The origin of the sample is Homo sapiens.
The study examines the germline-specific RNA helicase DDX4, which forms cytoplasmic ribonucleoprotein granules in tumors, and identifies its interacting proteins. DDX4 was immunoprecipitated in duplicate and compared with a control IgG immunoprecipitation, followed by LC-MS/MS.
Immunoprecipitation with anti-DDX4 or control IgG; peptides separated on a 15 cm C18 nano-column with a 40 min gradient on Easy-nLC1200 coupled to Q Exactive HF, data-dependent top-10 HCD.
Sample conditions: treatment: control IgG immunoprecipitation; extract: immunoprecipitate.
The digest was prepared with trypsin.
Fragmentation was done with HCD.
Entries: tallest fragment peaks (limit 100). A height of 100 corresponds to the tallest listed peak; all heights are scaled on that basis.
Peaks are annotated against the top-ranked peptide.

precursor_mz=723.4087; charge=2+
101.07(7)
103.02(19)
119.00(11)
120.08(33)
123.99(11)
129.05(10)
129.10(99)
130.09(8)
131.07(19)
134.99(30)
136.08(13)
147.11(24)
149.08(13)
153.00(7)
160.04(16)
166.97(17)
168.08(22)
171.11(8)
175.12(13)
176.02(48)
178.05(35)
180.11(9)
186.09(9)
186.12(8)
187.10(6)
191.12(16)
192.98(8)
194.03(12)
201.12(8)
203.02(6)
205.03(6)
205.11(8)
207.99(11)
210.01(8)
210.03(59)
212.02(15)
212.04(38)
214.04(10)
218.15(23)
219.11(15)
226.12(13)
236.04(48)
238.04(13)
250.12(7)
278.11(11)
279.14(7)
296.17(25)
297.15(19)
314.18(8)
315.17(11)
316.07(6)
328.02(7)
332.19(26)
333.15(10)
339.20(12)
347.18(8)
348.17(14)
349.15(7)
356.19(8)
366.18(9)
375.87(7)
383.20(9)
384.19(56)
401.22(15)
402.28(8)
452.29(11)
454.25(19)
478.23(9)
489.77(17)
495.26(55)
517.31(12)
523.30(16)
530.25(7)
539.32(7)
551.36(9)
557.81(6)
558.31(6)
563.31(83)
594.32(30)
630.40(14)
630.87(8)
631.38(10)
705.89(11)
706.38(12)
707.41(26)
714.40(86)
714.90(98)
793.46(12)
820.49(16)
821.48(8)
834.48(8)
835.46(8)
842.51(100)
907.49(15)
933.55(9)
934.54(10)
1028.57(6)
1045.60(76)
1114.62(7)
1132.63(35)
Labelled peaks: 101.07 is a1, 129.10 is y1-H2O, 130.09 is y1-NH3, 136.08 is imm Y, 147.11 is y1, 168.08 is b2-H2O, 186.09 is b2, 186.12 is internal GK, 201.12 is y2-NH3, 218.15 is y2, 226.12 is internal PQ, 250.12 is internal YN-CO, 278.11 is internal YN, 296.17 is b3-H2O, 297.15 is b3-NH3, 314.18 is b3, 315.17 is y3-NH3, 332.19 is y3, 339.20 is internal PQL, 349.15 is internal YNA, 383.20 is b4-H2O, 384.19 is b4-NH3, 401.22 is b4, 452.29 is internal PQLL, 478.23 is y4-NH3, 495.26 is y4, 523.30 is y9++, 551.36 is internal PQLLV, 558.31 is y10-NH3++, 594.32 is y5, 630.87 is y11++, 707.41 is y6, 714.40 is precursor-H2O++, 714.90 is precursor-NH3++, 820.49 is y7, 834.48 is b8-H2O, 835.46 is b8-NH3, 933.55 is b9-H2O, 934.54 is b9-NH3, 1028.57 is y9-NH3, 1045.60 is y9, 1114.62 is b10, 1132.63 is y10
Shortlist:
  QGKSPQLLVYNAK	99%
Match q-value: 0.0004 | Observed mass: 1444.803 Da | Order not fixed by the main ion series: Q1-G2, P5-Q6